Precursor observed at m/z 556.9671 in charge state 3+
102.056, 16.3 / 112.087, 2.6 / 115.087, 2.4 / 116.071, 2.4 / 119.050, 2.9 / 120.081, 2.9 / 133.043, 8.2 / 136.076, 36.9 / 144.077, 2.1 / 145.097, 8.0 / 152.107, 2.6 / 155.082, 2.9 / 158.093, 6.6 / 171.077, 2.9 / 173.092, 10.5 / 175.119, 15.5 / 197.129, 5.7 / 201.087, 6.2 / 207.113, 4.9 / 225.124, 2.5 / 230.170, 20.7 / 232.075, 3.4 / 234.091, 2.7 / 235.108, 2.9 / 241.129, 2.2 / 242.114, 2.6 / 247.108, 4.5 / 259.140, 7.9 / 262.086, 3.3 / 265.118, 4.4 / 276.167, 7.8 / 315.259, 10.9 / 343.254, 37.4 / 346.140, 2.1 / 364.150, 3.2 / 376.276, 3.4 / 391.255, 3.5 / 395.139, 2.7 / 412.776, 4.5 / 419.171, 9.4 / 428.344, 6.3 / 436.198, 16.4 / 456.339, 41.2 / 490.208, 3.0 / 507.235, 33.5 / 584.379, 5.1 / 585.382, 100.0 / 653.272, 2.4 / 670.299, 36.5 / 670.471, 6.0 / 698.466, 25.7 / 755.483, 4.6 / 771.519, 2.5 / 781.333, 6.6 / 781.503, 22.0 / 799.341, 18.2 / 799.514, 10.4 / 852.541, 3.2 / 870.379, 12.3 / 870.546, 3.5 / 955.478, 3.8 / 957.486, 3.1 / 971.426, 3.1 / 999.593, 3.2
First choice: [TMT6plex]-LIELTAEYAC[Carbamidomethyl]TR
Probability: 99%
Modified residues: a TMT 6/10/11-plex tag on the N-terminus and carbamidomethylation on C10 | Backbone bonds with an ion: 11 of 11 | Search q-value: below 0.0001 | Observed mass: 1667.879 Da | Stretches of unproven order: none
Fragment annotation:
y1	175.12
y2	276.17
y3	436.20
y4	507.24
y5	670.30
y6	799.34
y7	870.38
y8	971.43
b1	343.25
b2	456.34
b3	585.38
b4	698.47
b5	799.51
b6	870.55
b7	999.59
y1-NH3	158.09
y2-NH3	259.14
y3-NH3	419.17
y4-NH3	490.21
y5-NH3	653.27
y6-H2O	781.33
b5-H2O	781.50
b6-H2O	852.54
a1	315.26
a2	428.34
a4	670.47
a5	771.52
int TA-CO	145.10
int TA-H2O	155.08
int TA	173.09
int AE	201.09
int YA-CO	207.11
int AC[Carbamidomethyl]	232.08
int C[Carbamidomethyl]T-CO	234.09
int YA	235.11
int C[Carbamidomethyl]T	262.09
int AEY-H2O	346.14
int AEY	364.15
int YAC[Carbamidomethyl]	395.14
imm(E)	102.06
imm(R-NH3)	112.09
imm(C(cam))	133.04
imm(Y)	136.08
whole tag	230.17

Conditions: Species: Mus musculus. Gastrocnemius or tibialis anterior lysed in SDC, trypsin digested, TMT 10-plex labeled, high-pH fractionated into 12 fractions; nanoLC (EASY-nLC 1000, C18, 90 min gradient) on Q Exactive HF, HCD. Experimental condition: material: skeletal muscle. The protease here was trypsin. Which instrument? Q Exactive HF.